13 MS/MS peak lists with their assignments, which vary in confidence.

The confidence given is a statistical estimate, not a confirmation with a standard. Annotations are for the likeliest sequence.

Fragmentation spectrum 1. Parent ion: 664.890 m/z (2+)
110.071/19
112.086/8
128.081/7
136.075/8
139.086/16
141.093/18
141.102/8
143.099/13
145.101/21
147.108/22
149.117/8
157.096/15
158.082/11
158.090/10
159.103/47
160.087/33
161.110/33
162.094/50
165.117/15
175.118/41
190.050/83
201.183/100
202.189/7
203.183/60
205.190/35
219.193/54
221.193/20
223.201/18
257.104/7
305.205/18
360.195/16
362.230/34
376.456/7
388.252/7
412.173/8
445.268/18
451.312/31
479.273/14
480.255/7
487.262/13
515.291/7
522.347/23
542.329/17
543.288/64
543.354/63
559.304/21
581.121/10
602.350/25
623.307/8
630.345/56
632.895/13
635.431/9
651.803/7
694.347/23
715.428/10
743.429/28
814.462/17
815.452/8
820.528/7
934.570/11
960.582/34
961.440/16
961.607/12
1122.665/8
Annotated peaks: [(451.31, "y1"), (522.35, "y2"), (635.43, "y3"), (362.23, "b1"), (623.31, "b4"), (694.35, "b5"), (445.27, "b2-CH4SO"), (559.30, "b4-CH4SO"), (630.35, "b5-CH4SO"), (743.43, "b6-CH4SO"), (814.46, "b7-CH4SO")]
Hits:
  (+304.21)-GM(+15.99)GGAIAK(+304.21) | 90%
Matched intensity: 18%; From protein: Cysteine synthase (CysK, B7S487)

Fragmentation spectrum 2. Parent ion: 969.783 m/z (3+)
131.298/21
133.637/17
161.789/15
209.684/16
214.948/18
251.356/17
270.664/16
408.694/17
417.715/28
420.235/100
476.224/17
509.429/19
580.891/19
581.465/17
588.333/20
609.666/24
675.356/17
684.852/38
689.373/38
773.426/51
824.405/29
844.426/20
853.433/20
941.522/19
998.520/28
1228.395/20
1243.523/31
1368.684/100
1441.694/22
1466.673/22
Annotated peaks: [(773.43, "y9"), (1466.67, "y16"), (420.24, "b1"), (588.33, "b3"), (689.37, "b4"), (1243.52, "b8"), (1441.69, "b10"), (941.52, "y11-H3PO4"), (998.52, "y12-H3PO4"), (1368.68, "y16-H3PO4"), (684.85, "y16-H3PO4^2"), (824.41, "y18-NH3^2")]
Hits:
  (+304.21)-DPATYM(+15.99)EDVVPASDGS(+79.97)VGALATGGAR | 85%
Matched intensity: 60%; From protein: Uncharacterized protein (PHATRDRAFT_47648, B7G4E3)

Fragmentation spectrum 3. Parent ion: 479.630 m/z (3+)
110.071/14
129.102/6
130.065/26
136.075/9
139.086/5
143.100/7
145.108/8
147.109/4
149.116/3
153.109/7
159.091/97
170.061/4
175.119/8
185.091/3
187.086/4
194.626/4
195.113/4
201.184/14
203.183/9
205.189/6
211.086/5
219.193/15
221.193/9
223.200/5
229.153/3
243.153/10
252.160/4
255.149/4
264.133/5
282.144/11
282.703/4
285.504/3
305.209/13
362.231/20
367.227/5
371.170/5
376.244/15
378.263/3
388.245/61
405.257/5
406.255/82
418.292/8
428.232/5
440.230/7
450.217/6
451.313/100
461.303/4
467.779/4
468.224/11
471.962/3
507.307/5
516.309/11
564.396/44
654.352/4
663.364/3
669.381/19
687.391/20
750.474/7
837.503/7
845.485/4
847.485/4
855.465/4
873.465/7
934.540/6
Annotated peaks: [(451.31, "y1"), (564.40, "y2"), (282.70, "y2^2"), (750.47, "y3"), (837.50, "y4"), (467.78, "y5^2"), (516.31, "y6^2"), (406.26, "b1"), (687.39, "b4"), (873.47, "b5"), (367.23, "y3-NH3^2"), (507.31, "y6-H2O^2"), (669.38, "b4-H2O"), (855.47, "b5-H2O"), (378.26, "a1"), (185.09, "internal PS"), (264.13, "internal PPS-H2O"), (282.14, "internal PPS"), (371.17, "internal PSW"), (159.09, "immonium W"), (305.21, "tag ion")]
Hits:
  (+304.21)-TPPSWLK(+304.21) | 99%
Matched intensity: 56%; From protein: Small ribosomal subunit protein uS15 N-terminal domain-containing protein (PTTT1_LOCUS1307, A0A8J9SX59)

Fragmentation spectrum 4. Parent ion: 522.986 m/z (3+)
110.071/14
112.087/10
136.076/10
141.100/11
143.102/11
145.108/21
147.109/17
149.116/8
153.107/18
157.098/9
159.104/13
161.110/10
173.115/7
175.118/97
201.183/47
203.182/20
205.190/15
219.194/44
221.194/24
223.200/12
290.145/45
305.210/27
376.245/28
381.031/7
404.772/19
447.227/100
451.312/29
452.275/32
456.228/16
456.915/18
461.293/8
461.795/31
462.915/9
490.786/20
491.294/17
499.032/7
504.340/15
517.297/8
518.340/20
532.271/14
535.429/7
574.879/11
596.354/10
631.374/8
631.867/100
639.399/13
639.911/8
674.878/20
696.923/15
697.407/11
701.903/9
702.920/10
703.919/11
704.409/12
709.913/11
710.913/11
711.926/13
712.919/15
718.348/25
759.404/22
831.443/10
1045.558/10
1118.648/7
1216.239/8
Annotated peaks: [(175.12, "y1"), (290.15, "y2"), (532.27, "y4"), (759.40, "y6"), (596.35, "y7^2"), (376.25, "b1"), (404.77, "b2^2"), (461.80, "b3^2"), (518.34, "b4^2"), (574.88, "b5^2"), (639.40, "b6^2"), (696.92, "b7^2"), (112.09, "immonium R-NH3"), (305.21, "tag ion")]
Hits:
  (+304.21)-AK(+304.21)NLLEDR | 99%
Matched intensity: 29%; From protein: Thioredoxin domain-containing protein (PTTT1_LOCUS3362, A0A8J9WZQ0)

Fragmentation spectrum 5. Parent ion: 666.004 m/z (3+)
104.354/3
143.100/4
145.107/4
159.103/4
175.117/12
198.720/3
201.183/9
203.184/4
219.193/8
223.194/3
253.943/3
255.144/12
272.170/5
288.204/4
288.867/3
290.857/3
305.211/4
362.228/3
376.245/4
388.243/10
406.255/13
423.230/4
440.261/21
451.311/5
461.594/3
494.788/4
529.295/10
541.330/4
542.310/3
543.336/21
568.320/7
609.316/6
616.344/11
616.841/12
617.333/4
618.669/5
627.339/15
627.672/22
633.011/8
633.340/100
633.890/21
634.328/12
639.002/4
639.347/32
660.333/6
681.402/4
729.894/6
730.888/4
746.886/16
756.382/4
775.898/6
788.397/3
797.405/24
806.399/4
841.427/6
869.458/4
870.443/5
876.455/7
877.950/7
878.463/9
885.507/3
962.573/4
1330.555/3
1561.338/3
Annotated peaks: [(175.12, "y1"), (272.17, "y2"), (440.26, "y4"), (568.32, "y5"), (681.40, "y6"), (841.43, "y7"), (406.26, "b1"), (494.79, "b6^2"), (255.14, "y2-NH3"), (423.23, "y4-NH3"), (746.89, "y13-H3PO4^2"), (529.30, "b7-H3PO4^2"), (609.32, "b8-H3PO4^2"), (729.89, "b10-H3PO4^2"), (633.34, "p-H3PO4^3"), (660.33, "p-NH3^3"), (305.21, "tag ion")]
Hits:
  (+304.21)-TPVRTES(+79.97)C(+57.02)LQPAPR | 95%
Matched intensity: 41%; From protein: Uncharacterized protein (PHATRDRAFT_43515, B7FSH3)

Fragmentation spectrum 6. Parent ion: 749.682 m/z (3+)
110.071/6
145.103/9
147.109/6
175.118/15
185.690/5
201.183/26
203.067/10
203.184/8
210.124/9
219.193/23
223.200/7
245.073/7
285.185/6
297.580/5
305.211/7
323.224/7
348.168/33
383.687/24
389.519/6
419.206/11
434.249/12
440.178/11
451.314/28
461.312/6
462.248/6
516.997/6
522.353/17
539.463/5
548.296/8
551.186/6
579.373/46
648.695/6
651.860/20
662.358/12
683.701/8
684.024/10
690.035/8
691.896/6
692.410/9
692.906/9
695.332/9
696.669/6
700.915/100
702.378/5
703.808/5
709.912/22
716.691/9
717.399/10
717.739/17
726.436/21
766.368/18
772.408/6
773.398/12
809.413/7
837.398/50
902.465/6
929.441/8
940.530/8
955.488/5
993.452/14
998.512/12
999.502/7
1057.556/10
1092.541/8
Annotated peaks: [(451.31, "y1"), (522.35, "y2"), (579.37, "y3"), (726.44, "y4"), (1057.56, "y7"), (434.25, "b1"), (548.30, "b2"), (695.33, "b3"), (766.37, "b4"), (837.40, "b5"), (993.45, "b7-H3PO4"), (1092.54, "b8-H3PO4"), (809.41, "a5"), (305.21, "tag ion")]
Hits:
  (+304.21)-ENM(+15.99)AASS(+79.97)VSDEFGAK(+304.21) | 60%
  (+304.21)-ENM(+15.99)AAS(+79.97)SVSDEFGAK(+304.21) | 20%
  (+304.21)-ENM(+15.99)AASSVS(+79.97)DEFGAK(+304.21) | 15%
Too few site-determining ions to place the modification firmly.
From protein: GYF domain-containing protein (PTTT1_LOCUS45594, A0A8J9SV53)

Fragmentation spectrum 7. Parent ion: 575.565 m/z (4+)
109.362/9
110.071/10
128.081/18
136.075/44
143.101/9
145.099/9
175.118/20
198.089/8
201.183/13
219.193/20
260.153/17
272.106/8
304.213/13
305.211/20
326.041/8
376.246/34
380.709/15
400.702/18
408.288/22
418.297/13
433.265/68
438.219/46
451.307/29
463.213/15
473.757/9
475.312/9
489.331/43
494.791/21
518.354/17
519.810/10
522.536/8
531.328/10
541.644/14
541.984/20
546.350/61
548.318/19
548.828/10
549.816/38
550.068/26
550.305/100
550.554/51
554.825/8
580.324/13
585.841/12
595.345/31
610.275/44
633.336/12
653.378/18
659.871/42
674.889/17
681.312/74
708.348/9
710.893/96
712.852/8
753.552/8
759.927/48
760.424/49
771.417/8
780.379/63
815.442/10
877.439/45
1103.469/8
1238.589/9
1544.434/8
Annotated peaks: [(175.12, "y1"), (463.21, "y3"), (610.28, "y4"), (681.31, "y5"), (780.38, "y6"), (771.42, "y10^2"), (877.44, "y12^2"), (376.25, "b1"), (433.27, "b2"), (546.35, "b3"), (653.38, "b7^2"), (710.89, "b8^2"), (760.42, "b9^2"), (518.35, "a3"), (305.21, "tag ion")]
Hits:
  (+304.21)-AGLPDDK(+304.21)DVVAFQC(+57.02)R | 99%
Matched intensity: 40%; From protein: sulfate adenylyltransferase (PHATRDRAFT_42282, B7GA44)

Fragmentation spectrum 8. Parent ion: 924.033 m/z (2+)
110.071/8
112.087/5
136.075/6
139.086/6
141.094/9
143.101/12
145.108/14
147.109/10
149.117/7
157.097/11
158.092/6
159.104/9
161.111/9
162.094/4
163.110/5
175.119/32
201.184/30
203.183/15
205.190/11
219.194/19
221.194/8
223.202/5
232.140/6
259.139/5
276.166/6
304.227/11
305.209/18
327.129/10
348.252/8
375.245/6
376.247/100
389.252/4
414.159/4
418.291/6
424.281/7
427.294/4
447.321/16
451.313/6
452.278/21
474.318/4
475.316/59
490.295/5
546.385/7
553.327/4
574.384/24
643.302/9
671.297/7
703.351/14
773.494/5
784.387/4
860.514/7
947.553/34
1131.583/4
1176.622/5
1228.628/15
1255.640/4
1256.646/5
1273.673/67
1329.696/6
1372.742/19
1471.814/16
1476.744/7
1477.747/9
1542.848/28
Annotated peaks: [(175.12, "y1"), (276.17, "y2"), (389.25, "y3"), (490.30, "y4"), (773.49, "y7"), (860.51, "y8"), (947.55, "y9"), (1176.62, "y11"), (1273.67, "y12"), (1372.74, "y13"), (1471.81, "y14"), (376.25, "b1"), (475.32, "b2"), (574.38, "b3"), (1131.58, "b9"), (158.09, "y1-NH3"), (259.14, "y2-NH3"), (1255.64, "y12-H2O"), (1256.65, "y12-NH3"), (348.25, "a1"), (447.32, "a2"), (546.39, "a3"), (327.13, "internal PND"), (414.16, "internal PNDS"), (112.09, "immonium R-NH3")]
Hits:
  (+304.21)-AVVPNDSSGLLTLTR | 99%
Matched intensity: 54%; From protein: ATP-dependent RNA helicase (PHATRDRAFT_43245, B7FR43)

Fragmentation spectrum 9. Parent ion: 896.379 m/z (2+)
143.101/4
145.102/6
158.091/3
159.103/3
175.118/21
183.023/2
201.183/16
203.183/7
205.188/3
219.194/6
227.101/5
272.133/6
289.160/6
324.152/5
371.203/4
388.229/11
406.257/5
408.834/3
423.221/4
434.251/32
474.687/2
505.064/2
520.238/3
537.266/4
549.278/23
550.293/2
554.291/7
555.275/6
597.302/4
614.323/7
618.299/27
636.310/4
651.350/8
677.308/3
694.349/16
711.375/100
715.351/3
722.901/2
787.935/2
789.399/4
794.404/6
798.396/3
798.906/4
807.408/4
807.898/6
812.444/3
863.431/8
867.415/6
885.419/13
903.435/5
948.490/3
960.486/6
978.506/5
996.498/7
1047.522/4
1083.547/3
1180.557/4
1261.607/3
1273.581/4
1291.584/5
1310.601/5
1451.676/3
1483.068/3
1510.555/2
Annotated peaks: [(175.12, "y1"), (289.16, "y2"), (388.23, "y3"), (614.32, "y5"), (711.38, "y6"), (434.25, "b1"), (549.28, "b2"), (158.09, "y1-NH3"), (272.13, "y2-NH3"), (371.20, "y3-NH3"), (597.30, "y5-NH3"), (694.35, "y6-NH3"), (794.40, "y7-H3PO4"), (618.30, "b3-H3PO4"), (715.35, "b4-H3PO4"), (406.26, "a1"), (227.10, "internal PE"), (324.15, "internal PPE"), (423.22, "internal PPEV"), (537.27, "internal PPEVN")]
Hits:
  (+304.21)-EDS(+79.97)PST(+79.97)PPEVNR | 80%
  (+304.21)-EDSPS(+79.97)T(+79.97)PPEVNR | 10%
  (+304.21)-EDS(+79.97)PS(+79.97)TPPEVNR | 10%
Too few site-determining ions to place the modification firmly.
From protein: MHD domain-containing protein (PTTT1_LOCUS26029, A0A8J9S881)

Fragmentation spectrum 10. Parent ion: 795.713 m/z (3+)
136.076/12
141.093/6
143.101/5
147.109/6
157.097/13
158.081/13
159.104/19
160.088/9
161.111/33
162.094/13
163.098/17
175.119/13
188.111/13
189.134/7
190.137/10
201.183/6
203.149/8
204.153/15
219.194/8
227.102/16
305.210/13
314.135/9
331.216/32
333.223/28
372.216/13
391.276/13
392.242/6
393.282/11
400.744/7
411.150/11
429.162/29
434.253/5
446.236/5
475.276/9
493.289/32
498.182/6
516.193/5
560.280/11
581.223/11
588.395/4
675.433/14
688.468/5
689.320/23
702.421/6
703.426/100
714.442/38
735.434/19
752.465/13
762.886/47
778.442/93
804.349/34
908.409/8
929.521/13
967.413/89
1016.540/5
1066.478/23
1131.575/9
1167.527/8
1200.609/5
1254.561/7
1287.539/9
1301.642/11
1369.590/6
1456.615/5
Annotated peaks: [(175.12, "y1"), (446.24, "y4"), (560.28, "y5"), (689.32, "y6"), (804.35, "y7"), (967.41, "y8"), (1066.48, "y9"), (1167.53, "y10"), (1254.56, "y11"), (1369.59, "y12"), (1456.62, "y13"), (392.24, "b1"), (493.29, "b2"), (703.43, "b4"), (929.52, "b6"), (1016.54, "b7"), (1131.58, "b8"), (475.28, "b2-H2O"), (1200.61, "b9-H2O"), (1301.64, "b10-H2O"), (675.43, "a4"), (314.14, "internal PES"), (429.16, "internal PESD"), (516.19, "internal PESDS"), (136.08, "immonium Y"), (305.21, "tag ion")]
Hits:
  (+304.21)-STPLPESDSTVYDENAAER | 99%
Matched intensity: 45%; From protein: Conserved oligomeric Golgi complex subunit 3 C-terminal domain-containing protein (PTTT1_LOCUS27978, A0A8J9S911)

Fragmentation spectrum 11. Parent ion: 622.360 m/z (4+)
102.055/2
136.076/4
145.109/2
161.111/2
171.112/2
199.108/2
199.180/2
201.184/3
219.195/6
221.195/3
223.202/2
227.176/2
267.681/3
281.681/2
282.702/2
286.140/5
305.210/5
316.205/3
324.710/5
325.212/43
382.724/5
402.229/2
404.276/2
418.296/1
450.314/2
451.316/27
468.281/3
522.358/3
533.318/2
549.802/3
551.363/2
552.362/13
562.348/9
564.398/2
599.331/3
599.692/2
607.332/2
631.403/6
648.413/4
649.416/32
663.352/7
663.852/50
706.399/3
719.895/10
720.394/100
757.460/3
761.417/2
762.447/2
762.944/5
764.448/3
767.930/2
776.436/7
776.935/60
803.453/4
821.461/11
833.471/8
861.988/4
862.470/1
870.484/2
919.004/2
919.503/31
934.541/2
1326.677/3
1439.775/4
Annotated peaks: [(451.32, "y1"), (552.36, "y2"), (649.42, "y3"), (325.21, "y3^2"), (764.45, "y4"), (382.72, "y4^2"), (821.46, "y5"), (934.54, "y6"), (468.28, "b1"), (549.80, "b6^2"), (599.33, "b7^2"), (1326.68, "b8"), (663.85, "b8^2"), (1439.78, "b9"), (720.39, "b9^2"), (776.94, "b10^2"), (833.47, "b11^2"), (861.99, "b12^2"), (919.50, "b13^2"), (267.68, "y2-H2O^2"), (631.40, "y3-H2O"), (316.21, "y3-H2O^2"), (803.45, "y5-H2O"), (402.23, "y5-H2O^2"), (767.93, "b10-H2O^2"), (171.11, "internal LG"), (199.11, "internal PT"), (199.18, "internal LL-CO"), (227.18, "internal LL"), (286.14, "internal LGD"), (102.06, "immonium E"), (136.08, "immonium Y"), (305.21, "tag ion")]
Hits:
  (+304.21)-YFRPTEVELLLGDPTK(+304.21) | 99%
Matched intensity: 81%; From protein: GDP-mannose 4,6-dehydratase (PTTT1_LOCUS26943, A0A8J9T515)

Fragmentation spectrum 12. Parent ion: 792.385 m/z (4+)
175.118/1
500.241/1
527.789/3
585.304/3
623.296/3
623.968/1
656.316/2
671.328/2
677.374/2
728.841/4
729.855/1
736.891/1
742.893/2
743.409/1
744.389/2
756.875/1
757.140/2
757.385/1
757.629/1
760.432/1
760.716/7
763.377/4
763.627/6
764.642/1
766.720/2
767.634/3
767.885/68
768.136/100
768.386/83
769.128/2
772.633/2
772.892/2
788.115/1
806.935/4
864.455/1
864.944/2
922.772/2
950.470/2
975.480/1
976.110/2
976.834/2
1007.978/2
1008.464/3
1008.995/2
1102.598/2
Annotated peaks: [(175.12, "y1"), (677.37, "y5"), (1102.60, "y9"), (736.89, "y12^2"), (527.79, "b6^2"), (585.30, "b7^2"), (671.33, "b9^2"), (728.84, "b10^2"), (806.94, "y14-H3PO4^2"), (864.46, "y15-H3PO4^2"), (950.47, "y17-H3PO4^2"), (1007.98, "y18-H3PO4^2"), (767.89, "p-H3PO4^4"), (788.12, "p-NH3^4"), (768.14, "p-H3PO4^4 iso1"), (768.39, "p-H3PO4^4 iso2")]
Hits:
  (+304.21)-YRTTLDDGDDAS(+79.97)RDVPTNIQVQFR | 85%
Matched intensity: 81%; From protein: NLE domain-containing protein (PTTT1_LOCUS19504, A0A8J9S7Z5)

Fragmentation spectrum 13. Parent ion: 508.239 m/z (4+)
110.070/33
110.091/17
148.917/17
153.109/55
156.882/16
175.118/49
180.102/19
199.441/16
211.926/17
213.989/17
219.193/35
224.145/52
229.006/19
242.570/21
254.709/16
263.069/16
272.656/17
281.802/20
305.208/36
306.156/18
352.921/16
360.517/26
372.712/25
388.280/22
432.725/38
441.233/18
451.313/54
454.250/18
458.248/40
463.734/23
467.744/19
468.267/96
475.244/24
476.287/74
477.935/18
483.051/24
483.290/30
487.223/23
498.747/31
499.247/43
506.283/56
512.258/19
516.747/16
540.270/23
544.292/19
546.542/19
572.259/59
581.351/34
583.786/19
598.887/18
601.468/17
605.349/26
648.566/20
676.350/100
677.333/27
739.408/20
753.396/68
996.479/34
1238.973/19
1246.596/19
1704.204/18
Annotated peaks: [(175.12, "y1"), (468.27, "y4"), (581.35, "y5"), (753.40, "y7"), (441.23, "y8^2"), (996.48, "y9"), (498.75, "y9^2"), (572.26, "y10^2"), (432.73, "y8-NH3^2"), (676.35, "b4-H3PO4"), (110.07, "immonium H")]
Hits:
  (+304.21)-STS(+79.97)NLM(+15.99)DQGDIGHVR | 40%
  (+304.21)-ST(+79.97)SNLM(+15.99)DQGDIGHVR | 30%
  (+304.21)-S(+79.97)TSNLM(+15.99)DQGDIGHVR | 30%
Too few site-determining ions to place the modification firmly.
From protein: Sulfate transporter (PHATRDRAFT_42556, B7FRQ0)

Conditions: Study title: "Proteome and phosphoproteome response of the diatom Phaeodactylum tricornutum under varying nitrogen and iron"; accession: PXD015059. Derived from Phaeodactylum tricornutum. The enzyme used for digestion was trypsin. Note that the instrument was LTQ Orbitrap Velos.